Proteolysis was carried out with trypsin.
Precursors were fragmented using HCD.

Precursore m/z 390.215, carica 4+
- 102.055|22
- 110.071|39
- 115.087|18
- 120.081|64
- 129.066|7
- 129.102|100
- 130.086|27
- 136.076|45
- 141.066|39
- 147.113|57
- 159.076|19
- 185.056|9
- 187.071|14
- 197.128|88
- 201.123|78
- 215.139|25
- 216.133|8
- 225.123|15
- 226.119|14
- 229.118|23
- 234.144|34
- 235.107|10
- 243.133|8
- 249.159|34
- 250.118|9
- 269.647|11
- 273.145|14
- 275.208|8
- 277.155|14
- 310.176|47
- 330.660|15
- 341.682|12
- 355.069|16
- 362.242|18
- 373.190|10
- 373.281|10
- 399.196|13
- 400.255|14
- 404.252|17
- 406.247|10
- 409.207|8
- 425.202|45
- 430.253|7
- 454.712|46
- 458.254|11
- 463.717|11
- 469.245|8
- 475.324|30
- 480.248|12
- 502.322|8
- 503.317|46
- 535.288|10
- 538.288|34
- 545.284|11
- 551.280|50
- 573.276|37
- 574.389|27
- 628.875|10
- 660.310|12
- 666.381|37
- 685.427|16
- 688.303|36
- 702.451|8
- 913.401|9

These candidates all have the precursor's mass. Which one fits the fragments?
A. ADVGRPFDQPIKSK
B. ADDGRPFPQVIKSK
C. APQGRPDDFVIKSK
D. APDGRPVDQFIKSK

(B)
b and y ions matched to peaks: 5 for A, 9 for B, 5 for C and 4 for D.

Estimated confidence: 0.99
Annotation:
| m/z | ion |
|---|---|
| 120.081 | imm F |
| 129.102 | y1-H2O |
| 130.086 | y1-NH3 |
| 147.113 | y1 |
| 159.076 | a2 |
| 187.071 | b2 |
| 216.133 | y2-H2O |
| 234.144 | y2 |
| 362.242 | y3 |
| 400.255 | y7^2 |
| 458.254 | int(GRPF) |
| 475.324 | y4 |
| 574.389 | y5 |
| 628.875 | y11^2 |
| 685.427 | y6-NH3 |
| 702.451 | y6 |